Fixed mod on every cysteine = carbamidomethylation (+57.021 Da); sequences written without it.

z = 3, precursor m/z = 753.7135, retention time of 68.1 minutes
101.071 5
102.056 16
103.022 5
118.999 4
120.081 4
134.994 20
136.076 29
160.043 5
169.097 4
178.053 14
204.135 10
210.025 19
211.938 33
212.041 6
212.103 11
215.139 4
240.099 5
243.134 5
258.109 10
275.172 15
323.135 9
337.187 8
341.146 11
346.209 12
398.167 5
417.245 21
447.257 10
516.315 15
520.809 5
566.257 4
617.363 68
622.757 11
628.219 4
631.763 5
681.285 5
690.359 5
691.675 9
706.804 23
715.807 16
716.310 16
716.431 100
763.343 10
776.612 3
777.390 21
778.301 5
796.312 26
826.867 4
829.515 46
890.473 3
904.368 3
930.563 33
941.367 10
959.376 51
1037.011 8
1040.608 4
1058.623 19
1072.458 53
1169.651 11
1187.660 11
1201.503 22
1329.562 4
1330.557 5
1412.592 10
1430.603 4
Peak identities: y2 (204.135); y3 (275.172); y4 (346.209); y5 (417.245); y6 (516.315); y7 (617.363); y8 (716.431); y9 (829.515); y10 (930.563); y11 (1058.623); y12 (1187.660); b2 (169.097); b4 (337.187); b7 (566.257); b8 (681.285); b9 (796.312); b10 (959.376); b11 (1072.458); b12 (1201.503); b13 (1329.562); b14 (1430.603); y11-H2O (1040.608); y11-H2O 2+ (520.809); y12-H2O (1169.651); y21-H2O 2+ (1037.011); b9-H2O (778.301); b10-H2O (941.367); b14-H2O (1412.592); int TL (215.139); int EQ-H2O (240.099); int IE (243.134); int EQ (258.109); int PAGGD (398.167); imm(Q) (101.071); imm(E) (102.056); imm(Y) (136.076); b13 M+1 (1330.557)
Peptide call: PAPAGGDDDYIEQTLVTVAAAGK (high, 99%)
Mods: none
Formula: C98H155N25O36
Share of listed intensity explained: 70%
Bonds covered: 17 of 22
Protein: Transcriptional repressor protein YY1 (YY1, P25490)
Location: 136-158
Stretches of unproven order: P1-A2, P3-A4, G5-D7, G22-K23

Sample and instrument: The sample originates from Homo sapiens. Experimental condition: strain: U2OS; material: cells; method: Q Exactive HF; fraction: F3. How were the ions fragmented? By HCD.